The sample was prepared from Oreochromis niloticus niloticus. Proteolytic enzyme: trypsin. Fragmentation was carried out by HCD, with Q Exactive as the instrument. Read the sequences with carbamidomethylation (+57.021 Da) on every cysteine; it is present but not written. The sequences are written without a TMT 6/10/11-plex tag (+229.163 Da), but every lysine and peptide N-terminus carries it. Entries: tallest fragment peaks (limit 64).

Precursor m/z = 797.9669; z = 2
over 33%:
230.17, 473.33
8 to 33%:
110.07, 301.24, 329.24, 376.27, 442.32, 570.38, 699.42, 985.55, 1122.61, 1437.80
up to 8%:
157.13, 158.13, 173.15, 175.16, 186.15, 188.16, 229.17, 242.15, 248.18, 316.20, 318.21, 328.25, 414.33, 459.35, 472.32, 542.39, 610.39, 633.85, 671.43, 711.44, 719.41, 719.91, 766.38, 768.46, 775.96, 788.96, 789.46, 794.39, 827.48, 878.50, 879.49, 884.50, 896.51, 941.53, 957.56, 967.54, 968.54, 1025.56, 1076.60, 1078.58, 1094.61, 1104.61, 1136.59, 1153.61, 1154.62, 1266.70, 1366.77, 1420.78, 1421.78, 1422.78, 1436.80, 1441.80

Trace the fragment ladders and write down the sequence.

Neutral mass 1593.919 Da (precursor m/z 797.9669, 2+).

y-ion ladder, read starting at the C-terminus, from H2O plus a proton (19.018):
y1 376.27: +357.25 = K(+229.16)
y2 473.33: +97.06 = P
y3 610.39: +137.06 = H
y4 711.44: +101.05 = T
y5 768.46: +57.02 = G
y6 896.51: +128.05 = Q
y7 1025.56: +129.05 = E
y8 1153.61: +128.05 = Q
y9 1266.70: +113.09 = L/I
Spacing between the final y ion and MH+: 328.23 = V with the terminal +229.16

Stepping through the b ions from the N-terminus, beginning from a proton (1.007):
b1 329.24: +328.23 = V with the terminal +229.16
b2 442.32: +113.08 = L/I
b3 570.38: +128.06 = Q
b4 699.42: +129.04 = E
b5 827.48: +128.06 = Q
b6 884.50: +57.02 = G
b7 985.55: +101.05 = T
b8 1122.61: +137.06 = H
Beyond the last b ion, up to the whole peptide (MH+, less water): 454.31 = maybe K(+229.16) + P; order not shown

Match = VLQEQGTHPK, mass (calc.) = 1593.924 Da. The ladders do not distinguish L from I.

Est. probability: 99%
Identified fragments:
376.27 y1
473.33 y2
610.39 y3
711.44 y4
768.46 y5
896.51 y6
1025.56 y7
1153.61 y8
1266.70 y9
633.85 y9 2+
329.24 b1
442.32 b2
570.38 b3
699.42 b4
827.48 b5
884.50 b6
985.55 b7
1122.61 b8
878.50 y6-H2O
879.49 y6-NH3
1136.59 y8-NH3
967.54 b7-H2O
1104.61 b8-H2O
301.24 a1
414.33 a2
542.39 a3
671.43 a4
957.56 a7
1094.61 a8
788.96 p-H2O 2+
789.46 p-NH3 2+
242.15 internal LQ
110.07 Imm-H
230.17 whole tag
1154.62 y8 isotope